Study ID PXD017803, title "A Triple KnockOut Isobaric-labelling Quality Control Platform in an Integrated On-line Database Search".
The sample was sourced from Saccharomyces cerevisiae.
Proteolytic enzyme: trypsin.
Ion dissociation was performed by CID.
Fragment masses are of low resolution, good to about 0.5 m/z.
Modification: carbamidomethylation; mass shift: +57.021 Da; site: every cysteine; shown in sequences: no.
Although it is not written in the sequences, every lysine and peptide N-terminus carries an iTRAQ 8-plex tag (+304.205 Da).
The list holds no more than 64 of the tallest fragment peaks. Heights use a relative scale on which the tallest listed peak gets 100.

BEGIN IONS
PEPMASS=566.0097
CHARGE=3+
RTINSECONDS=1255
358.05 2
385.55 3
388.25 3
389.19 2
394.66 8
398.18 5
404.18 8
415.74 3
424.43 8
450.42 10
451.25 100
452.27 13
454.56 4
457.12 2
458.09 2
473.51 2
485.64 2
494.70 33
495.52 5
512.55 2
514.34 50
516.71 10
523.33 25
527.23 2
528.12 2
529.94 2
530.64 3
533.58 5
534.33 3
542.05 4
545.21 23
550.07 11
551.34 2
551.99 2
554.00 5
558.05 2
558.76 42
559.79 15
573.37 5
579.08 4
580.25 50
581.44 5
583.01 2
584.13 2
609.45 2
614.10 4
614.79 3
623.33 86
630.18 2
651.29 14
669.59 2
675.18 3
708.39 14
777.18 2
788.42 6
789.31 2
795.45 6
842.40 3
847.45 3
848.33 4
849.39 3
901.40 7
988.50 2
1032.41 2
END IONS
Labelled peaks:
451.25,y1
580.25,y2
651.29,y3
708.39,y4
795.45,y5
398.18,y5²⁺
404.18,b1
788.42,b5
394.66,b5²⁺
901.40,b6
988.50,b7
494.70,b7²⁺
523.33,b8²⁺
558.76,b9²⁺
623.33,b10²⁺
514.34,b8-H2O²⁺
452.27,y1 M+1
581.44,y2 M+1
789.31,b5 M+1
Top hit: VPTSVLSGAEK
Probability correct: 99%
Other contenders: none found
Intensity explained: 72% | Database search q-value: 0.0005 | From protein: Myosin tail region-interacting protein MTI1 (BBC1, P47068) | Location: 848-858 | Species: Saccharomyces cerevisiae